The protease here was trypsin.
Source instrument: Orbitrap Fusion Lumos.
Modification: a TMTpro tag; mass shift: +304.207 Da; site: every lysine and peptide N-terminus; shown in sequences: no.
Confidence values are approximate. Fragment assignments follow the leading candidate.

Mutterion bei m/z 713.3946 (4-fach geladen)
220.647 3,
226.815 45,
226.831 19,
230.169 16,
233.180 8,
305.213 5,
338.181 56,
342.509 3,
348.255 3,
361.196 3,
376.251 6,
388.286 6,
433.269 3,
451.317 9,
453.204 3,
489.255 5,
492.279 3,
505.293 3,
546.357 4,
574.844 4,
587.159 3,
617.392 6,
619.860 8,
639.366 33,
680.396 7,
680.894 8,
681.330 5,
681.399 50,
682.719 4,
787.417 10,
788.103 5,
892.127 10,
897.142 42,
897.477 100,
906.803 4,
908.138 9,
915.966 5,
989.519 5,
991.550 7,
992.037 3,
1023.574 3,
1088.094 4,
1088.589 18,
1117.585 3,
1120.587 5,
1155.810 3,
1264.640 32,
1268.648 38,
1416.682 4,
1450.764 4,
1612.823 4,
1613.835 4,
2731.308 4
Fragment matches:
ion	m/z
y(2) +WR	361.196
y(3) +Q	489.255
y(6)(2+) +QVK	574.844
y(7)(2+) +E	639.366
y(10) +YGD	1612.823
b(1) +A	376.251
b(2) +E	505.293
b(6)(2+)	619.860
b(9)(2+) +YGD	787.417
b(11)(2+) +EQ	915.966
b(13)(3+) +VK	788.103
a(1)	348.255
cleaved tag	305.213
y(10)+i	1613.835
Ranked matches:
* AETAEKYGDEQVKQWR - good
Modified residues: only the fixed ones; Calculated monoisotopic mass: 2849.5493 Da; Matched intensity: 15%; Cleavages seen: 8 of 15; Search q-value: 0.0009